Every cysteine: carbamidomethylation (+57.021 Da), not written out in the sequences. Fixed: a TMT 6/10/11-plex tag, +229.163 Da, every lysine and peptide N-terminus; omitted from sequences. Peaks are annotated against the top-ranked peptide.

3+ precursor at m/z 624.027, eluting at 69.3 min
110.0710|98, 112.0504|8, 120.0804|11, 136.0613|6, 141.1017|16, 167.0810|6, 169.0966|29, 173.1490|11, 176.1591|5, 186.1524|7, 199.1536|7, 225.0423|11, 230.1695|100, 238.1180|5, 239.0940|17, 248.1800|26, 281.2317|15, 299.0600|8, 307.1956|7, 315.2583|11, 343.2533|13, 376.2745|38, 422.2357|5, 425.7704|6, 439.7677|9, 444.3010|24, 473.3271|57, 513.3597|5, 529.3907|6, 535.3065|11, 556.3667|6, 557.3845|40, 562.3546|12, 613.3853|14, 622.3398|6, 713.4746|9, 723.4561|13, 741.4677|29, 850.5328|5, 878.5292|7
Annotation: 110.0710 imm. H | 141.1017 internal PA-CO | 169.0966 internal PA | 230.1695 intact tag | 307.1956 y4-H3PO4^2 | 315.2583 a1 | 343.2533 b1 | 376.2745 y1 | 439.7677 b6^2 | 444.3010 b2 | 473.3271 y2 | 529.3907 a3 | 556.3667 y3-H3PO4 | 557.3845 b3 | 613.3853 y4-H3PO4 | 713.4746 a5 | 723.4561 b5-H2O | 741.4677 b5 | 850.5328 a6 | 878.5292 b6
Sequence: ITLPSHPALGT(+79.97)PK, probability 0.99
Modifications: phosphorylation on T11
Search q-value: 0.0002
From protein: Histone deacetylase complex subunit SAP130 (SAP130, Q9H0E3)
Residues: 345-357
Taxon: Homo sapiens
Observed mass: 1869.059 Da
Order not fixed by the main ion series: P4-S5, P7-T11

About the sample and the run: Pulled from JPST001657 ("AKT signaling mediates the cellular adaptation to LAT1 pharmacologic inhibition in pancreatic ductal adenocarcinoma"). Sample: Homo sapiens. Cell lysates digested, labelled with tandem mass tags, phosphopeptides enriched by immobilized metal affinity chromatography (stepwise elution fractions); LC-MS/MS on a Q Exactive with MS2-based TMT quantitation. Proteins were subjected to digestion with trypsin. MS used: Q Exactive.